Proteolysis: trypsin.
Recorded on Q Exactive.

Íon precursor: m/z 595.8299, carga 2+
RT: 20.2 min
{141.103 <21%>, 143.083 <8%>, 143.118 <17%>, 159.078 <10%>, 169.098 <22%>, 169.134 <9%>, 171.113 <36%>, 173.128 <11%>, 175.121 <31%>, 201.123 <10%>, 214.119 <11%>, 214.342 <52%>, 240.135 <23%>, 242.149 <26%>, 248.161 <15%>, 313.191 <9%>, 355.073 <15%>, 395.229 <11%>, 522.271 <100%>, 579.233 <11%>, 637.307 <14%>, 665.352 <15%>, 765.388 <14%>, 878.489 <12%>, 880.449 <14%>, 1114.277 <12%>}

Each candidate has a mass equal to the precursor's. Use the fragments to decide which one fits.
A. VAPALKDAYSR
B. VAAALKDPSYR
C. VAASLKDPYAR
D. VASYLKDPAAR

Answer: B, VAAALKDPSYR. Matched fragment ions of the b and y series: 2 for A, 8 for B, 3 for C and 2 for D.

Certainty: near certain, 99%
What each peak is:
mz,ion
175.121,y1
522.271,y4
637.307,y5
765.388,y6
878.489,y7
171.113,b2
242.149,b3
313.191,b4
143.118,a2
143.083,internal AA
214.119,internal AAA